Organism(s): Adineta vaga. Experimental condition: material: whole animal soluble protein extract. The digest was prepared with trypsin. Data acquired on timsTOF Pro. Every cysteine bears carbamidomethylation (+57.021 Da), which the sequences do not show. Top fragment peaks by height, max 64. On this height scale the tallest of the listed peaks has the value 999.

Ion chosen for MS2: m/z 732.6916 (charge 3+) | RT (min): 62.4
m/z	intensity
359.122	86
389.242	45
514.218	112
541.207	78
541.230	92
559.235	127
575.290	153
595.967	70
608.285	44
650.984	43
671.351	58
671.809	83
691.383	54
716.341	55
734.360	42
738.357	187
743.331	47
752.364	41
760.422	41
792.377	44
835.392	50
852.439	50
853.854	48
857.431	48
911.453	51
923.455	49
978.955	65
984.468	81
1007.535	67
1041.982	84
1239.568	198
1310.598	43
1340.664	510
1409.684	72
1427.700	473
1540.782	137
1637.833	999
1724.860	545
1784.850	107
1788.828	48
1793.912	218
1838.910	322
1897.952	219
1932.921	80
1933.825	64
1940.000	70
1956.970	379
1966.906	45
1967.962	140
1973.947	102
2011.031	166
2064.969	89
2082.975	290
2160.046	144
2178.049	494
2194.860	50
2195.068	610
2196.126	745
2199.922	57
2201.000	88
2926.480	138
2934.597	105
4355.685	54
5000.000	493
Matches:
#1 IDENSPLSPTNMHLEEITR	very strong
Modifications: none; Molecular formula: C92H150N26O34S; Theoretical neutral mass: 2195.0528 Da; Intensity explained: 39%; Cleavages seen: 9 of 18; Measured neutral mass: 2195.053 Da; Stretches of unproven order: P9-H13, L14-R19
Fragment assignments:
y(6) 760.42
y(11) 1340.66
y(12) 1427.70
y(13) 1540.78
y(14) 1637.83
y(15) 1724.86
y(16) 1838.91
y(17) 1967.96
y(18) 2082.98
y(18)++ 1041.98
b(5) 559.24
y(12)-H2O 1409.68
y(16)-NH3++ 911.45
y(18)-H2O 2064.97
b(5)-H2O 541.23
DEN internal 359.12